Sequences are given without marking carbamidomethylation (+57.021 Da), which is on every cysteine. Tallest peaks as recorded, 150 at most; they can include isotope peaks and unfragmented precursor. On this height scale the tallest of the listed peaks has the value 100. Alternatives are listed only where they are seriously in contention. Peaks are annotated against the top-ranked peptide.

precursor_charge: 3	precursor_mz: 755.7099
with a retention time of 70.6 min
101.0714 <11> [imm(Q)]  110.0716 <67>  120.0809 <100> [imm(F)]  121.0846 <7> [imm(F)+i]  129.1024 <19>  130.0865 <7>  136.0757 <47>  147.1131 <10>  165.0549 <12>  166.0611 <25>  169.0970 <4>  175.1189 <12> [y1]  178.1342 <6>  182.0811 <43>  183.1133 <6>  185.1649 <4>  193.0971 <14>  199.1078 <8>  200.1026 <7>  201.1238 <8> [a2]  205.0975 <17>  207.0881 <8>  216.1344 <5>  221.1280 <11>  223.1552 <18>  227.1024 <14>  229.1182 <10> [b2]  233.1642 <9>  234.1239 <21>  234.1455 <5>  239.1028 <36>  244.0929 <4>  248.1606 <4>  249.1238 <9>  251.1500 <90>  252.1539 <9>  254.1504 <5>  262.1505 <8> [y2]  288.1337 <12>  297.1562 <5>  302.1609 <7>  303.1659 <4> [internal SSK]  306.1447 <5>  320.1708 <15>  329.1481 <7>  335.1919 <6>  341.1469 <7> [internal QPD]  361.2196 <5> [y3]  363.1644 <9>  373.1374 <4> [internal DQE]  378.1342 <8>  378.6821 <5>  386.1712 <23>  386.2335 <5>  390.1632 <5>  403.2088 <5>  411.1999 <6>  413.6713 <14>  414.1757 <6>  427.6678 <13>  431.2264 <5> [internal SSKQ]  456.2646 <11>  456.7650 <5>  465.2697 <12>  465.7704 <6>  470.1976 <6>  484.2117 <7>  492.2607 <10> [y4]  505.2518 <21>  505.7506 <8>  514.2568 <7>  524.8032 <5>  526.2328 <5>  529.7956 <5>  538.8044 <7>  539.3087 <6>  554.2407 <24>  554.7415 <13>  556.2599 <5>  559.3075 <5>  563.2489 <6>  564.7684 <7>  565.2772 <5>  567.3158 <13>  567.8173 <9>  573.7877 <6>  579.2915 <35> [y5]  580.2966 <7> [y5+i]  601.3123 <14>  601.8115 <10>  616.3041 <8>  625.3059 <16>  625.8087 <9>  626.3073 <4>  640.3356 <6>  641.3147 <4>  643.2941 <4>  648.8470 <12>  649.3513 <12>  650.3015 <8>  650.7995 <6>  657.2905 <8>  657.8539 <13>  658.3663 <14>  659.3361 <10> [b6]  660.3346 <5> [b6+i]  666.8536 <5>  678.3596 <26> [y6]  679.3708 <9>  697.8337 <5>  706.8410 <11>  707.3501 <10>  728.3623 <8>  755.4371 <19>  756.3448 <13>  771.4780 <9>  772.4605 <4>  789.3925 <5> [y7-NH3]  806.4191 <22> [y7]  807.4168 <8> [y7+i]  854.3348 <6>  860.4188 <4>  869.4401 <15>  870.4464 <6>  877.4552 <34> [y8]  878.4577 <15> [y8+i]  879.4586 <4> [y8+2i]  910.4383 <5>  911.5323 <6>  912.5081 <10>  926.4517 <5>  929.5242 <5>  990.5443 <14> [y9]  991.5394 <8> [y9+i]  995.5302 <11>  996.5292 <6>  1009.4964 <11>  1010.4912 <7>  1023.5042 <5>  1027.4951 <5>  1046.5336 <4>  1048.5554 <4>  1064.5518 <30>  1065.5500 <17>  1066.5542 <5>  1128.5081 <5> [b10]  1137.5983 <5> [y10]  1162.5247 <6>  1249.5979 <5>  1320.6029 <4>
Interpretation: LDSSKQPDQEFLAQVSMVSR, 99%
Calculated mass: 2264.1107 Da; Mass error: -1.2 ppm; Explained intensity: 23%; Bond coverage: 12 of 19; Measured neutral mass: 2264.108 Da

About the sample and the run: Digested with trypsin. The fragmentation method was HCD, and the measurements were made on Q Exactive HF.